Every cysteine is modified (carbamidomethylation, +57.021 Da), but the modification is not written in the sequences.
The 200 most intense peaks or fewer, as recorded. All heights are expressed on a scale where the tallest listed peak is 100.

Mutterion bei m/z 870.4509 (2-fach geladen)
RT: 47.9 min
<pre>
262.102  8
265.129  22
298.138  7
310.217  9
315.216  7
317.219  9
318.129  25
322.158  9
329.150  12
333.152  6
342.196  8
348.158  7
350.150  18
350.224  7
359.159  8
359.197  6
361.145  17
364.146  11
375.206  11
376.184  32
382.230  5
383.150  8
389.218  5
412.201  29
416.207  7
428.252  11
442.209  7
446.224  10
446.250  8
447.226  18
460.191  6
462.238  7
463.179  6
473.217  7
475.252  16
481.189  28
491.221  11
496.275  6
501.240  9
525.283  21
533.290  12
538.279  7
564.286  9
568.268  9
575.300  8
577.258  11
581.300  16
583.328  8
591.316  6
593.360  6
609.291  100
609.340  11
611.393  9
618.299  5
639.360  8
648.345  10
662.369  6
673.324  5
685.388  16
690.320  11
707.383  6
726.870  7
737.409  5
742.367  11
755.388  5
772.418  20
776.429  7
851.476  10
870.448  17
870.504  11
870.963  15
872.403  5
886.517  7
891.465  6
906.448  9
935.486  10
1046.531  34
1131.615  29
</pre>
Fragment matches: 376.184 [y3 +NDK], 475.252 [y4 +V], 685.388 [y6 +PL], 772.418 [y7 +S], 935.486 [y8 +Y], 1131.615 [y10 +PV], 446.224 [b3 +KMW], 609.291 [b4 +Y], 359.159 [y3-NH3], 755.388 [y7-NH3], 568.268 [b9-NH3++], 870.448 [precursor++], 348.158 [YSP internal], 447.226 [PVYS internal], 481.189 [MWY internal]
Match: KMWYPVYSPLVNDK (prob. 99%)
Backbone bonds with an ion: 7 of 13
Taxon: Hordeum vulgare
Neutral mass: 1738.887 Da

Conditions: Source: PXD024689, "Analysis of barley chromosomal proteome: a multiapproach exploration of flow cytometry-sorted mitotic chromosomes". The specimen is from Hordeum vulgare. Sample details: strain: Morex. Protease: trypsin. Instrument used: maXis.